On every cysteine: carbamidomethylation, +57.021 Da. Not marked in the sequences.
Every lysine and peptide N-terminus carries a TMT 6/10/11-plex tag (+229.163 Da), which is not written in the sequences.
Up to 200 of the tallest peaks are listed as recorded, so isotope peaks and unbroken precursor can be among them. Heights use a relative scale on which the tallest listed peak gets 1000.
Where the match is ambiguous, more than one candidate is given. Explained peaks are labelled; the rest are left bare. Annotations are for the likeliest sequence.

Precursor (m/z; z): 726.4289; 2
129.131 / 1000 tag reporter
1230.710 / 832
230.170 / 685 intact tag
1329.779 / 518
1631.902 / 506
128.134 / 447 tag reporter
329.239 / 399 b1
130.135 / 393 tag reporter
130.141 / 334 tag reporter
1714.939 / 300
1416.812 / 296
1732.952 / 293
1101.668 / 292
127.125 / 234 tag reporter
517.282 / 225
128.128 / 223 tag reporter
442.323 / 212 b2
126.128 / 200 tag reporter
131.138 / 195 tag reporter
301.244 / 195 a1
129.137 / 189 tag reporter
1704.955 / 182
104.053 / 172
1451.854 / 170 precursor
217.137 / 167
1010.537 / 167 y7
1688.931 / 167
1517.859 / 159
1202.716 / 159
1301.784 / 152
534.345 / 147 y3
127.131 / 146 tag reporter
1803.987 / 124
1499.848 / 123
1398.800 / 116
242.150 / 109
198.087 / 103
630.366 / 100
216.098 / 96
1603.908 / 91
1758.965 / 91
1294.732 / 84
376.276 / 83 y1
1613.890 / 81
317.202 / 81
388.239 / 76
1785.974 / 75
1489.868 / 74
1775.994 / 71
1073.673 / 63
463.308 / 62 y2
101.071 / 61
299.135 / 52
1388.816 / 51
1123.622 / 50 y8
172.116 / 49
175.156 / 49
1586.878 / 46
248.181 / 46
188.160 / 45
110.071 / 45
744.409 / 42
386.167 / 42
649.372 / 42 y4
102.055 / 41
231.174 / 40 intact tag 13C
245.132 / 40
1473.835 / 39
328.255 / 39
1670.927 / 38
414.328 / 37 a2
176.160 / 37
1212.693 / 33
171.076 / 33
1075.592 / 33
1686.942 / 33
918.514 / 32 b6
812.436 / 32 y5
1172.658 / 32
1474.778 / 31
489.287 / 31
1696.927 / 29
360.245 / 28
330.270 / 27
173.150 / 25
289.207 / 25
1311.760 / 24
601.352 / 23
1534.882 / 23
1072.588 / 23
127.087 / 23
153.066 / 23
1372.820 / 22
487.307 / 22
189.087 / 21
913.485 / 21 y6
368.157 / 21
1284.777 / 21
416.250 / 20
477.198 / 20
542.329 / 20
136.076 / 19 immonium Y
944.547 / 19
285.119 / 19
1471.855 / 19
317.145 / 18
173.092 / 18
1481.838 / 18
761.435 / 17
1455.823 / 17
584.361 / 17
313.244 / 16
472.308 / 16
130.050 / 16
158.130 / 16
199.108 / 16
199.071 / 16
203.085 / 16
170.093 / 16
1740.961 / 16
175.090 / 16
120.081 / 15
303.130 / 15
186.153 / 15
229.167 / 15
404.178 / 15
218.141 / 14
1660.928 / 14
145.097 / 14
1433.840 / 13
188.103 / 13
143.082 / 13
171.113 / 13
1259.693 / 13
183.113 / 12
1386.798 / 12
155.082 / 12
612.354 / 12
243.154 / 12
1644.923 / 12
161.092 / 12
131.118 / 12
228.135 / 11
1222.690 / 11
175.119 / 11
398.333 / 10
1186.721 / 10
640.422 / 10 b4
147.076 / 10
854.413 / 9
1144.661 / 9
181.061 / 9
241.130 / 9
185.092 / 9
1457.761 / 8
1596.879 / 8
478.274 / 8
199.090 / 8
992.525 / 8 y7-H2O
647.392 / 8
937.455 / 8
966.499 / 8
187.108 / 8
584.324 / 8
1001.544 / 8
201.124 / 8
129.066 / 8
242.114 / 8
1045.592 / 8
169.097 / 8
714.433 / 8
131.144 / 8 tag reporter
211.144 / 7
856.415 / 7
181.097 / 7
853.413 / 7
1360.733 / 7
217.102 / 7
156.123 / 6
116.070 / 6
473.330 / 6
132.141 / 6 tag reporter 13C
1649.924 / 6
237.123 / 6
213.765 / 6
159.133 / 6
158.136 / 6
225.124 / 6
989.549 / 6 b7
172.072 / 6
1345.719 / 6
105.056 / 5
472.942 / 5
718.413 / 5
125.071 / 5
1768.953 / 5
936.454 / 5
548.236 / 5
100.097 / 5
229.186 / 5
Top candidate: VLPTYDASK
Chance of being right: 0.99
Error: -0.3 ppm
Matched intensity: 41%
Cleavages seen: 8 of 8
Residues whose order the peaks leave open: none

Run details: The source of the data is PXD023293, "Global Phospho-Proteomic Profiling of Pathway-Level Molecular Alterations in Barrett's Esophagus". The biological source of the sample is Homo sapiens. Experimental condition: material: esophageal biopsy; multiplexed: Barrett's esophagus, paired adjacent normal and non-Barrett's control biopsies. The protease used was trypsin. Data were collected on Q Exactive HF-X. Charge deconvolution was applied to those fragments whose charge was readable.